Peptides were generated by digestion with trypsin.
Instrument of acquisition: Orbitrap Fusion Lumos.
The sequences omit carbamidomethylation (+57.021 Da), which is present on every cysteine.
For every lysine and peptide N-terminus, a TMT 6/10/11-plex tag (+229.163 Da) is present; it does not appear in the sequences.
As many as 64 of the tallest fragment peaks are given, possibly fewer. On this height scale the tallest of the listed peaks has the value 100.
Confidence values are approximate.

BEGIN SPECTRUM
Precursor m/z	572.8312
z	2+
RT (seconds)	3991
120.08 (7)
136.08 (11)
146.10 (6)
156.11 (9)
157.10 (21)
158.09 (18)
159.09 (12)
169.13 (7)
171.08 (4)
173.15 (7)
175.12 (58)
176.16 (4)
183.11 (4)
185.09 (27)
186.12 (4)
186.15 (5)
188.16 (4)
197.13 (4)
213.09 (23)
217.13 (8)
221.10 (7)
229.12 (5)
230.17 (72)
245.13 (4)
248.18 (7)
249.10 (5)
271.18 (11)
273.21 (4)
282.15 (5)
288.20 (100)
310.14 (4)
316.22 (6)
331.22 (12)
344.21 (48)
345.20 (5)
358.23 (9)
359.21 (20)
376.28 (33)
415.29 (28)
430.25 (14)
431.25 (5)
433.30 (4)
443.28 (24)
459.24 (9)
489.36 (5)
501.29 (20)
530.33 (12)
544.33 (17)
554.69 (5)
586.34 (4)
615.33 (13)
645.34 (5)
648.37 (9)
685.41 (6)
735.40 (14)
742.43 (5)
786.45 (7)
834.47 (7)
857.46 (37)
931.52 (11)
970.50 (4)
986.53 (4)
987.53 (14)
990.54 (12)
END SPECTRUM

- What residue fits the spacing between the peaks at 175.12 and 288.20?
  Taking the difference yields 113.08, in agreement with leucine or isoleucine (L/I), residue mass 113.08.

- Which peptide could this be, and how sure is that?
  {"EAAALGDIR": "99%"}

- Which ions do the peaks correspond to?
  175.12	y1
288.20	y2
786.45	y8
359.21	b1
430.25	b2
501.29	b3
685.41	b5
742.43	b6
857.46	b7
158.09	y1-NH3
271.18	y2-NH3
331.22	a1
230.17	cleaved tag

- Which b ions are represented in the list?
  b1, b2, b3, b5, b6 and b7.

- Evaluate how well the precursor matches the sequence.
  The error is +2.4 ppm, given a calculated m/z of 572.8298.

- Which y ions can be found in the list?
  y1, y2 and y8.

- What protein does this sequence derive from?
  Ankyrin repeat domain-containing protein 40 (Ankrd40, Q5SUE8), residues 16 to 24.